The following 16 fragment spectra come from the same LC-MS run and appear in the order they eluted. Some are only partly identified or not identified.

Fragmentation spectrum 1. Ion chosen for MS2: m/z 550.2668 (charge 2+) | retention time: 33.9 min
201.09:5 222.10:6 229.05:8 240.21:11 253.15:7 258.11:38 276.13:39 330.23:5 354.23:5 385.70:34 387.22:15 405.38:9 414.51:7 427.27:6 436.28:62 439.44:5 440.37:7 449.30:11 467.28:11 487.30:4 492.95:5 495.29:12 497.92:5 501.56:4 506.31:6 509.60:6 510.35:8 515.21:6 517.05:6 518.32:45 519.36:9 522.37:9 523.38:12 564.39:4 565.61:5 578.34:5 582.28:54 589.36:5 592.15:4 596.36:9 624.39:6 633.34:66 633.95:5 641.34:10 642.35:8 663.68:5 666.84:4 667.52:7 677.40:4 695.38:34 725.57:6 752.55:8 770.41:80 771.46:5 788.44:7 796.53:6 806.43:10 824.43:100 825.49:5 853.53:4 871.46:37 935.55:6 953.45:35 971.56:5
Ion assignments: 276.13 y(2) +EK, 405.38 y(3) +E, 518.32 y(4) +I, 633.34 y(5) +D, 770.41 y(6) +H, 385.70 y(6)(2+), 871.46 y(7) +T, 436.28 y(7)(2+), 229.05 b(2) +[Formyl]-SI, 330.23 b(3) +T, 467.28 b(4) +H, 582.28 b(5) +D, 695.38 b(6) +I, 824.43 b(7) +E, 953.45 b(8) +E, 387.22 y(3)-18, 853.53 y(7)-18, 449.30 b(4)-18, 677.40 b(6)-18, 806.43 b(7)-18, 201.09 a(2), 519.36 y(4)+i, 771.46 y(6)+i, 825.49 b(7)+i
Suggested sequence: [Formyl]-SITHDIEEK
ID confidence: likely
Runners-up: S[Formyl]ITHDIEEK (unlikely)
Too few site-determining ions to place the modification firmly.

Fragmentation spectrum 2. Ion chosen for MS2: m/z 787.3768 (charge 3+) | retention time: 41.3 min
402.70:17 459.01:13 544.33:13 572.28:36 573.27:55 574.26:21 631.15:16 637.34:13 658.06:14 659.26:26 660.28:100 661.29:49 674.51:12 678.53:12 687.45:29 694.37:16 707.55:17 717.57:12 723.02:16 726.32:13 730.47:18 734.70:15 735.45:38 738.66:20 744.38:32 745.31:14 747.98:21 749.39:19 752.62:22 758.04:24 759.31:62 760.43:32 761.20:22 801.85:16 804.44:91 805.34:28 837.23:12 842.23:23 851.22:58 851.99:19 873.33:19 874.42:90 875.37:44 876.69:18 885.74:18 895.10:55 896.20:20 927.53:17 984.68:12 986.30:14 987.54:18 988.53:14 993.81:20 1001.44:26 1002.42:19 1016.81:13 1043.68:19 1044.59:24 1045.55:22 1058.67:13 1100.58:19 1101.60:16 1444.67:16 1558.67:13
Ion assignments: 573.27 y(5), 660.28 y(6) +S, 759.31 y(7) +V, 874.42 y(8) +D, 987.54 y(9) +L, 1044.59 y(10) +G, 1001.44 b(10), 1100.58 b(11) +V, 659.26 b(13)(2+) +TN[Deamidated], 687.45 b(14)(2+) +G, 801.85 b(16)(2+) +LD, 851.22 b(17)(2+) +V, 749.39 y(15)-18(2+), 678.53 b(14)-18(2+), 574.26 y(5)+i, 661.29 y(6)+i, 760.43 y(7)+i, 875.37 y(8)+i, 988.53 y(9)+i, 1002.42 b(10)+i, 1101.60 b(11)+i
Suggested sequence: GSGQEEEKGVVTN[Deamidated]GLDVSPAEEK
ID confidence: likely

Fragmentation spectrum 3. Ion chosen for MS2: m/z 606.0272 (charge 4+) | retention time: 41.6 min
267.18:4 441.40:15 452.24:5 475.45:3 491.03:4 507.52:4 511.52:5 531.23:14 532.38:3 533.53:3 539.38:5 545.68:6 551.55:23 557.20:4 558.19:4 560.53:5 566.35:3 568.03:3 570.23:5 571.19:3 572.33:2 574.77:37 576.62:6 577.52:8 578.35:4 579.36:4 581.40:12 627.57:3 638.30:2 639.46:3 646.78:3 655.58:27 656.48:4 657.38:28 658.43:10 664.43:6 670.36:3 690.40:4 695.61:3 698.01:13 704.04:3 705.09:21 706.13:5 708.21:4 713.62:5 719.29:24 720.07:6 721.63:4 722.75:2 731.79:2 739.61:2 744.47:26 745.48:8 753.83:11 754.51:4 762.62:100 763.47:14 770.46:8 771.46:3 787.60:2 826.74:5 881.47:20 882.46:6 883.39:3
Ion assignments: 452.24 y(3) +NYR, 581.40 y(4) +E, 744.47 y(5) +Y, 881.47 y(6) +H, 441.40 y(6)(2+), 705.09 y(11)(2+), 762.62 y(12)(2+) +D, 551.55 y(13)(3+) +K, 719.29 y(17)(3+), 267.18 b(2) +[Formyl]-TH, 657.38 b(5) +M[Oxidation]QD, 770.46 b(6) +L, 655.58 y(10)(2+) or b(11)-18(2+), 658.43 b(5)+i, 745.48 y(5)+i, 771.46 b(6)+i, 882.46 y(6)+i
Suggested sequence: [Formyl]-THM[Oxidation]QDLKDVTNNVHYENYR
ID confidence: likely
Runners-up: T[Formyl]HM[Oxidation]QDLKDVTNNVHYENYR (unlikely)
Too few site-determining ions to place the modification firmly.

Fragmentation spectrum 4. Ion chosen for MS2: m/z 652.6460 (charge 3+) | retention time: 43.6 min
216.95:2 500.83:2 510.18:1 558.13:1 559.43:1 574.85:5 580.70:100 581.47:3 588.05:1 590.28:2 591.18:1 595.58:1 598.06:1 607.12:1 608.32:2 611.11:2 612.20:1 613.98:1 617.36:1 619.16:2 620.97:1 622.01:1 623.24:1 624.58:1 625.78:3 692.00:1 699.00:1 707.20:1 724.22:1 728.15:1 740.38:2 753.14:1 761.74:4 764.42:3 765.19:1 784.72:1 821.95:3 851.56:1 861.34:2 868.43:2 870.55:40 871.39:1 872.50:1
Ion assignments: 611.11 y(5), 740.38 y(6) +E, 764.42 y(13)(2+), 821.95 y(14)(2+) +D, 870.55 y(15)(2+) +P, 580.70 y(15)(3+), 619.16 y(16)(3+) +D
Suggested sequence: TDPDSKPFSLQETYEAK
ID confidence: probable
Explained intensity: 73% | Bond coverage: 6 of 16

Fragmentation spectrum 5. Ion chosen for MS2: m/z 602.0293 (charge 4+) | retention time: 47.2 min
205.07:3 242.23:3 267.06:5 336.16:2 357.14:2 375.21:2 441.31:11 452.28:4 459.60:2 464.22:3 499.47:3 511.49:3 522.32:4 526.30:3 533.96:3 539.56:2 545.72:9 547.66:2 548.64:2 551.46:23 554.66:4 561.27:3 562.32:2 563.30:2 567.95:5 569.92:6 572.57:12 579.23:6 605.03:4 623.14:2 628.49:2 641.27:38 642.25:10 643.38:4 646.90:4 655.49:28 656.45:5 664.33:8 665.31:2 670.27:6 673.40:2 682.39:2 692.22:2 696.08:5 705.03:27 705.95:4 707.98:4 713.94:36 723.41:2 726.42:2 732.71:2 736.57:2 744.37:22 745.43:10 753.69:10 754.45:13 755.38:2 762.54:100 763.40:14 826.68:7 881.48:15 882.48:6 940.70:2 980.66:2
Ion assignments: 452.28 y(3) +NYR, 744.37 y(5) +YE, 881.48 y(6) +H, 441.31 y(6)(2+), 605.03 y(9)(2+) +NNV, 655.49 y(10)(2+) +T, 705.03 y(11)(2+) +V, 762.54 y(12)(2+) +D, 826.68 y(13)(2+) +K, 551.46 y(13)(3+), 267.06 b(2) +[Formyl]-TH, 526.30 b(4) +MQ, 641.27 b(5) +D, 664.33 y(16)-18(3+) or y(16)-17(3+), 642.25 b(5)+i, 745.43 y(5)+i
Suggested sequence: [Formyl]-THMQDLKDVTNNVHYENYR
ID confidence: likely
Runners-up: T[Formyl]HMQDLKDVTNNVHYENYR (unlikely)
Too few site-determining ions to place the modification firmly.

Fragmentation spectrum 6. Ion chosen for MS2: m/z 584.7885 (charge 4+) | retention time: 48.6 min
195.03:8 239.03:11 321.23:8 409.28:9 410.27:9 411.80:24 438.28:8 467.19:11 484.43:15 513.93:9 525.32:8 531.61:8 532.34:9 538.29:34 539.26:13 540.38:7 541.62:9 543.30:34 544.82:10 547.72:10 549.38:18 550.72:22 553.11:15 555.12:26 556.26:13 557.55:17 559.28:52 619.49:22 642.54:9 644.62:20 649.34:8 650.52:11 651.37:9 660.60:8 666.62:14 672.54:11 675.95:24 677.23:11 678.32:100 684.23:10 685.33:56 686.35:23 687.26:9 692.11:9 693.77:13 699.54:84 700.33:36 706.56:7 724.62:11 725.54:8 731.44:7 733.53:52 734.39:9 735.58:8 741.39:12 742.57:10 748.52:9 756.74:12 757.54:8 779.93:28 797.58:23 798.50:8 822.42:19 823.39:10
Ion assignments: 409.28 y(3) +AYR, 538.29 y(4) +E, 685.33 y(5) +F, 822.42 y(6) +H, 619.49 y(10)(2+), 675.95 y(11)(2+) +I, 733.53 y(12)(2+) +D, 797.58 y(13)(2+) +K, 699.54 y(17)(3+), 239.03 b(2) +TH, 741.39 b(6), 549.38 b(9)(2+) +KDI, 539.26 y(4)+i, 686.35 y(5)+i, 823.39 y(6)+i
Suggested sequence: THM[Oxidation]QNIKDITSNIHFEAYR with an M+2 precursor
ID confidence: confident
Explained intensity: 36% | Bond coverage: 9 of 18

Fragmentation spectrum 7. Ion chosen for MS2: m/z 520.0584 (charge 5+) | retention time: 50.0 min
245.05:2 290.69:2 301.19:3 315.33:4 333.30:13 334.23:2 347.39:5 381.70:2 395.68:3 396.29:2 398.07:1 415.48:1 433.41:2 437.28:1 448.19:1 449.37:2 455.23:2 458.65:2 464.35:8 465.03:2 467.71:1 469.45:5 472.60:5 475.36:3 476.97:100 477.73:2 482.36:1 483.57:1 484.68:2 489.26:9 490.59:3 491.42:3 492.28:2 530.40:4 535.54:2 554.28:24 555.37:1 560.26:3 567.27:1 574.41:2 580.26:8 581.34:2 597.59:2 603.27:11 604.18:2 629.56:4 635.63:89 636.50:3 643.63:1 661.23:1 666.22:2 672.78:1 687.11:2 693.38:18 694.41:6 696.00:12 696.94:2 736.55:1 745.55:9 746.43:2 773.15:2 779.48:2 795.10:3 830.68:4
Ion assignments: 475.36 y(4), 696.00 y(12)(2+), 464.35 y(12)(3+), 745.55 y(13)(2+) +V, 795.10 y(14)(2+) +V, 830.68 y(15)(2+) +A, 603.27 y(16)(3+) +F, 635.63 y(17)(3+) +P, 580.26 b(4), 290.69 b(4)(2+), 693.38 b(5) +I, 395.68 b(6)(2+) +P, 554.28 b(9)(2+) or y(15)(3+), 581.34 b(4)+i, 694.41 b(5)+i
Suggested sequence: FREM[Oxidation]IPFAVVGSDHEYQVN[Deamidated]GKR
ID confidence: probable
Explained intensity: 48% | Bond coverage: 8 of 21

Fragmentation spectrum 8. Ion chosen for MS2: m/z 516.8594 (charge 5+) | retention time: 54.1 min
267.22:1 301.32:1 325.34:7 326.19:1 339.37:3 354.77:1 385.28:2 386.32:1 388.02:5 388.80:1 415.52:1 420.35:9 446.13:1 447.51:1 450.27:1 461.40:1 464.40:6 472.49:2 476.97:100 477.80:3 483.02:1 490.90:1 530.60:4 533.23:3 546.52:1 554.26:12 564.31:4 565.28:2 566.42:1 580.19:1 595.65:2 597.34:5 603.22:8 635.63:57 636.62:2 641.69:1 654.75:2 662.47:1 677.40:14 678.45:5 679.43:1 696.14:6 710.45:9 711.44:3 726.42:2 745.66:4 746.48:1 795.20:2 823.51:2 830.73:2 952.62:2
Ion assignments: 696.14 y(12)(2+), 464.40 y(12)(3+), 745.66 y(13)(2+) +V, 530.60 y(14)(3+) +V, 554.26 y(15)(3+) +A, 603.22 y(16)(3+) +F, 635.63 y(17)(3+) +P, 564.31 b(4), 677.40 b(5) +I, 339.37 b(5)(2+), 388.02 b(6)(2+) +P, 565.28 b(4)+i, 678.45 b(5)+i
Suggested sequence: FREMIPFAVVGSDHEYQVN[Deamidated]GKR
ID confidence: likely
Runners-up: FREMIPFAVVGSDHEYQ[Deamidated]VNGKR (unlikely)
Too few site-determining ions to place the modification firmly.

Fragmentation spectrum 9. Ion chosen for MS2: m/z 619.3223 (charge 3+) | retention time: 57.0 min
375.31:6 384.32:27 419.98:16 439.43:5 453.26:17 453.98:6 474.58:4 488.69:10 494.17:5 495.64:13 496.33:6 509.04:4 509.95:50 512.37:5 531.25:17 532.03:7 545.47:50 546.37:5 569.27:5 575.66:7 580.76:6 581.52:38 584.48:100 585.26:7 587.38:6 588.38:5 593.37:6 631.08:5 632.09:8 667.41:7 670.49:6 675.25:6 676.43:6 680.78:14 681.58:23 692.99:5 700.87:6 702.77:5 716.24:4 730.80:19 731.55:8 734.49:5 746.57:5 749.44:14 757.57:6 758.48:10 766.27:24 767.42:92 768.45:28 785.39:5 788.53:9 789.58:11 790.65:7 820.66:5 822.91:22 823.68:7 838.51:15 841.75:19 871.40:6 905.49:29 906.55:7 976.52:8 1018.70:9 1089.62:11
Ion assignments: 375.31 y(3) +SLK[Formyl], 512.37 y(4) +H, 569.27 y(5) +G, 670.49 y(6) +T, 767.42 y(7) +P, 384.32 y(7)(2+), 838.51 y(8) +A, 419.98 y(8)(2+), 758.48 b(6), 905.49 b(7) +F, 1018.70 b(8) +I, 509.95 b(8)(2+), 1089.62 b(9) +A, 545.47 b(9)(2+), 841.75 b(15)(2+), 749.44 y(7)-18, 453.26 b(7)(2+) or y(12)-18(3+), 768.45 y(7)+i, 906.55 b(7)+i
Suggested sequence: IHAC[Carbamidomethyl]LYFIAPTGHSLK[Formyl]
ID confidence: possible
Runners-up: IHAC[Carbamidomethyl]LYFIAPTGHS[Formyl]LK (unlikely)
Too few site-determining ions to place the modification firmly.

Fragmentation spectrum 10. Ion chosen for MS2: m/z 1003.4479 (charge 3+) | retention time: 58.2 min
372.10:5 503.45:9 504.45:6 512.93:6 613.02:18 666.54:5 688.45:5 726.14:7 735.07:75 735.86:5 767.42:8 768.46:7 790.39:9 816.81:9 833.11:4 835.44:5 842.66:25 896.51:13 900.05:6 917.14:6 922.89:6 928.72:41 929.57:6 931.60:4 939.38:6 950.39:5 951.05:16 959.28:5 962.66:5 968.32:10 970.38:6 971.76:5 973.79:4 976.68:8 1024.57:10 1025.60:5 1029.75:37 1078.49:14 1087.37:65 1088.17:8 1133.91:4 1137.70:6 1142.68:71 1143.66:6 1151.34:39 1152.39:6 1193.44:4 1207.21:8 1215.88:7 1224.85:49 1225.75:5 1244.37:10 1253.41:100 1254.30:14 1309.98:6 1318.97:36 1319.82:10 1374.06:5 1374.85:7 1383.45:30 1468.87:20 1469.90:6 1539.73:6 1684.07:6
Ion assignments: 503.45 y(4), 666.54 y(5) +Y, 767.42 y(6) +T, 896.51 y(7) +E, 1024.57 y(8) +Q, 512.93 y(8)(2+), 1137.70 y(9) +L, 613.02 y(10)(2+) +S, 1468.87 y(12) +PF, 735.07 y(12)(2+), 1684.07 y(14) +SQ, 842.66 y(14)(2+), 900.05 y(15)(2+) +D, 928.72 y(16)(2+) +G, 1029.75 y(18)(2+) +SD, 1087.37 y(19)(2+) +D, 1151.34 y(20)(2+) +Q, 816.81 y(21)(3+) +F, 1318.97 y(23)(2+) +MG, 1383.45 y(24)(2+) +E, 372.10 b(3) +LEE, 835.44 b(7), 950.39 b(8) +D, 1539.73 b(14), 790.39 y(13)-18(2+) or y(13)-17(2+), 1224.85 y(10) or y(21)(2+), 1244.37 b(22)-18(2+) or y(22)-18(2+), 1253.41 y(22)(2+) or b(22)(2+), 1025.60 y(8)+i, 1469.90 y(12)+i
Suggested sequence: LEEMGFQDSDGDSQPFSLQETYEAKR with an M+1 precursor
ID confidence: confident
Explained intensity: 69% | Bond coverage: 17 of 25

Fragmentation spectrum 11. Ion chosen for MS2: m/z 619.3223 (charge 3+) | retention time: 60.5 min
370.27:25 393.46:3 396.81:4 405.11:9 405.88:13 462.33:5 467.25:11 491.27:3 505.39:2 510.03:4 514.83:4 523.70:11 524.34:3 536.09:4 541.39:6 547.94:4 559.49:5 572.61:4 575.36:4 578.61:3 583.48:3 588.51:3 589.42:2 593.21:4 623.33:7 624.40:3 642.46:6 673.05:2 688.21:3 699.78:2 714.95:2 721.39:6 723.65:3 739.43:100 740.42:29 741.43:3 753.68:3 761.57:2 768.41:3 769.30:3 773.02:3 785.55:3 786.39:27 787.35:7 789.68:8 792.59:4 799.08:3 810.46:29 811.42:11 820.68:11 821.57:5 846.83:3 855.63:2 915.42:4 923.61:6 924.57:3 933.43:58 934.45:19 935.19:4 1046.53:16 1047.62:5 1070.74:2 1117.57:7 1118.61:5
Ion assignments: 541.39 y(5), 642.46 y(6) +T, 739.43 y(7) +P, 370.27 y(7)(2+), 810.46 y(8) +A, 405.88 y(8)(2+), 923.61 y(9) +I, 462.33 y(9)(2+), 1070.74 y(10) +F, 789.68 y(14)(2+), 623.33 b(5), 786.39 b(6) +Y, 933.43 b(7) +F, 1046.53 b(8) +I, 523.70 b(8)(2+), 1117.57 b(9) +A, 721.39 y(7)-18, 768.41 b(6)-18, 915.42 b(7)-18, 467.25 y(4)-17 or b(7)(2+), 740.42 y(7)+i, 787.35 b(6)+i, 811.42 y(8)+i, 924.57 y(9)+i, 934.45 b(7)+i, 1047.62 b(8)+i, 1118.61 b(9)+i
Suggested sequence: [Formyl]-IHAC[Carbamidomethyl]LYFIAPTGHSLK
ID confidence: probable
Explained intensity: 77% | Bond coverage: 8 of 15

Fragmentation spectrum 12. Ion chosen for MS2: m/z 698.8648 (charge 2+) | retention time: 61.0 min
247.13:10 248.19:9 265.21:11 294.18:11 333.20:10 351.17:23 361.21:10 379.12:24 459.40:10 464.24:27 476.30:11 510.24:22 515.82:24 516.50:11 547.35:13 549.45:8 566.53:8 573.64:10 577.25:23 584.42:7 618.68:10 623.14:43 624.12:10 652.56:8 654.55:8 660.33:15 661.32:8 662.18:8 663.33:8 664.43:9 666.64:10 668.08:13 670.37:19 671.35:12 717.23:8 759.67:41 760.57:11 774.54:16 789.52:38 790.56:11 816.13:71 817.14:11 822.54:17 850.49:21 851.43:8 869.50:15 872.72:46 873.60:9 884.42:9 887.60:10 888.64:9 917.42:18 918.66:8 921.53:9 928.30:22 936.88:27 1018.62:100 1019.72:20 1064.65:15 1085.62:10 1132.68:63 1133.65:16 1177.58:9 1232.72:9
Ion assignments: 294.18 y(2) +FK, 510.24 y(4) +SE, 623.14 y(5) +L, 822.54 y(7) +QA, 921.53 y(8) +V, 1018.62 y(9) +P, 1132.68 y(10) +N, 265.21 b(2) +[Formyl]-HV, 379.12 b(3) +N, 476.30 b(4) +P, 774.54 b(7) +VQA, 887.60 b(8) +L, 247.13 b(2)-18, 361.21 b(3)-18, 459.40 b(4)-17, 869.50 b(8)-18, 1085.62 b(10)-18, 1232.72 b(11)-18, 351.17 a(3), 547.35 a(5), 624.12 y(5)+i, 1019.72 y(9)+i, 1133.65 y(10)+i
Suggested sequence: [Formyl]-HVNPVQALSEFK
ID confidence: likely

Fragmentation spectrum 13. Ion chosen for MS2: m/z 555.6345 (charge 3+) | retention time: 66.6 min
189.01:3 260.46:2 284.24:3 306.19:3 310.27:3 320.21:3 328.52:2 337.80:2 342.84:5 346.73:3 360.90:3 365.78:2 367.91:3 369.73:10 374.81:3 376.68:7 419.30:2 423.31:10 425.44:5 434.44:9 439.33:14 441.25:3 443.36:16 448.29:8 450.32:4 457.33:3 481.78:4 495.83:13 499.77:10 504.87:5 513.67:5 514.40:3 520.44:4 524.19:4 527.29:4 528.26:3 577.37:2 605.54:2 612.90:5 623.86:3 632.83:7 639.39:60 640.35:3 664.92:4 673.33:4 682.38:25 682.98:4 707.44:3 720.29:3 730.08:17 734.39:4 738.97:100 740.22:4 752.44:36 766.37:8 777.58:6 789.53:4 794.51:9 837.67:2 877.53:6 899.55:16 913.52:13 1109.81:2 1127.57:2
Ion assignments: 310.27 y(2) +YK, 423.31 y(3) +L, 639.39 y(5) +TD, 320.21 y(5)(2+), 752.44 y(6) +L, 899.55 y(7) +F, 450.32 y(7)(2+), 632.83 y(10)(2+) +HS[Formyl]L, 682.38 y(11)(2+) +V, 738.97 y(12)(2+) +L, 789.53 y(13)(2+) +T, 766.37 b(7), 913.52 b(8) +F, 457.33 b(8)(2+), 730.08 y(12)-18(2+), 284.24 b(3)-18, 640.35 y(5)+i
Suggested sequence: STLVHS[Formyl]LFLTDLYK
ID confidence: probable
Explained intensity: 58% | Bond coverage: 9 of 13

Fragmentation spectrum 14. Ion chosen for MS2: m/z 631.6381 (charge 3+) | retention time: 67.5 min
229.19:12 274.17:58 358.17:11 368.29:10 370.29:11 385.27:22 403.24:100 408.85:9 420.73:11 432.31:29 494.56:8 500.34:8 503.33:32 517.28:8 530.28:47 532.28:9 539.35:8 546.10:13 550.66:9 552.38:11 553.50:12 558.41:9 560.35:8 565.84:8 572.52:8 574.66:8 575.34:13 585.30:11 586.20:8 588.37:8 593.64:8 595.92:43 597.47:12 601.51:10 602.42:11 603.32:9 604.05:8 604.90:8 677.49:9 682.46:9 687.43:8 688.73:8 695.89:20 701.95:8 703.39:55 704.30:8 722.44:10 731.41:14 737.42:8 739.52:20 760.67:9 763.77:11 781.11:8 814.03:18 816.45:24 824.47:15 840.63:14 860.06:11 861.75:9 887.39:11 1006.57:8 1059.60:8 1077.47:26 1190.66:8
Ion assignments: no ion series assigned
Suggested sequence: no reliable match

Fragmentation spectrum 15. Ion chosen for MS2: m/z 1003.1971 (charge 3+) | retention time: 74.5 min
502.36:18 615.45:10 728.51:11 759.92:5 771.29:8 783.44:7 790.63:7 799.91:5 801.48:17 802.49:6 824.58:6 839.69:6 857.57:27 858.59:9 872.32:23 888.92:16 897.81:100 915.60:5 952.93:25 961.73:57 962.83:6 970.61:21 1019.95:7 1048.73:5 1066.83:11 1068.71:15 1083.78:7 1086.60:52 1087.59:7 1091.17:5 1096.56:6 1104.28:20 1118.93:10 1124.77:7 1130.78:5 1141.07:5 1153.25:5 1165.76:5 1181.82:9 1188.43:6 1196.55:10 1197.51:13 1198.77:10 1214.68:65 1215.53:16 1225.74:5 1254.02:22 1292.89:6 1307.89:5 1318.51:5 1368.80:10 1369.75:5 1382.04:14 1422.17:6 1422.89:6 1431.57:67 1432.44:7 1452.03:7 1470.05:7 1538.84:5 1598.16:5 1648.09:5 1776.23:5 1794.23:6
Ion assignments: 502.36 y(4), 615.45 y(5) +L, 728.51 y(6) +I, 857.57 y(7) +E, 970.61 y(8) +L, 1083.78 y(9) +L, 1198.77 y(10) +D, 1368.80 y(12) +GL, 1470.05 y(13) +T, 1794.23 y(16) +PVQ, 897.81 y(16)(2+), 961.73 y(17)(2+) +Q, 1068.71 y(19)(2+) +DV, 1104.28 y(20)(2+) +A, 801.48 b(8), 872.32 b(9) +A, 1086.60 b(11) +DV, 1214.68 b(12) +Q, 1538.84 b(15) +PVQ, 1254.02 b(24)(2+), 1382.04 b(26)(2+) +QQ, 1431.57 b(27)(2+) +V, 1181.82 y(10)-17, 790.63 y(14)-18(2+), 1130.78 y(21)-18(2+), 783.44 b(8)-18, 1196.55 b(12)-18, 888.92 y(16)-18(2+) or y(16)-17(2+), 1197.51 b(12)-17 or b(23)(2+), 802.49 b(8)+i, 858.59 y(7)+i, 1087.59 b(11)+i, 1215.53 b(12)+i, 1369.75 y(12)+i
Suggested sequence: AHVTLGC[Trioxidation]AADVQPVQTGLDLLEILQQVK
ID confidence: likely

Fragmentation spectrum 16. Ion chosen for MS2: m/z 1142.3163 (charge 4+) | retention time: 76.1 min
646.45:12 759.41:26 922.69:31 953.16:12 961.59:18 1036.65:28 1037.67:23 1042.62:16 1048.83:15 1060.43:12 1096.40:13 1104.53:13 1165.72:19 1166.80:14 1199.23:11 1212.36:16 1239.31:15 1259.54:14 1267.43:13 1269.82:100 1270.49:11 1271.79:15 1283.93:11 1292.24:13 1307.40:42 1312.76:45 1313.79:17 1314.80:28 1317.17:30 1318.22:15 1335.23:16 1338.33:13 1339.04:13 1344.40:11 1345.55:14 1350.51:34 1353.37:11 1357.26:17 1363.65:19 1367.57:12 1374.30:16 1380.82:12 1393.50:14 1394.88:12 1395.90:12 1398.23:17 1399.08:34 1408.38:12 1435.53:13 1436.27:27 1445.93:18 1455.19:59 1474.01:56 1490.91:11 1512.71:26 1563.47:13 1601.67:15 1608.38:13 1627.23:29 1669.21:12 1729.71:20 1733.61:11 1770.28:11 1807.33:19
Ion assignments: 646.45 y(5), 759.41 y(6) +L, 922.69 y(7) +Y, 1036.65 y(8) +N, 1165.72 y(9) +E, 1312.76 y(10) +F, 1339.04 y(21)(2+), 1104.53 b(20)(2+), 1259.54 b(23)(2+) +PIV, 1317.17 b(24)(2+) +D, 1398.23 b(25)(2+) +Y, 1455.19 b(26)(2+) +I, 1042.62 b(28)(3+) +DT, 1627.23 b(29)(2+) +Q, 1307.40 b(34)(3+), 1445.93 b(26)-18(2+), 1037.67 y(8)+i, 1166.80 y(9)+i, 1313.79 y(10)+i
Suggested sequence: LTIVDAVGFGDQINKDDSYRPIVDYIDTQFENYLQEELK with an M+2 precursor
ID confidence: possible
Runners-up: LTIVDAVGFGDQIN[Deamidated]KDDSYRPIVDYIDTQFENYLQEELK with an M+1 precursor (unlikely); LTIVDAVGFGDQ[Deamidated]INKDDSYRPIVDYIDTQFENYLQEELK with an M+1 precursor (unlikely)
Deamidation and a 13C precursor both add about 1 Da.

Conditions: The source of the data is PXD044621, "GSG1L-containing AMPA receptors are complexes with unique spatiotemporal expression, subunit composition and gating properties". Source species: Rattus norvegicus. The study characterises AMPA receptor complexes containing the auxiliary subunit GSG1L in rat brain. GSG1L-containing complexes were affinity purified from solubilized brain membranes of wild-type rats with three anti-GSG1L antibodies, with GSG1L knockout brain as negative control, and co-purified proteins were quantified by LC-MS/MS. The sample: material: brain membranes; extract: affinity purified protein complexes, in-gel tryptic digest. Proteins were subjected to digestion with trypsin. The data come from LTQ Orbitrap Elite. The fragment scans are low resolution (about ±0.5 m/z).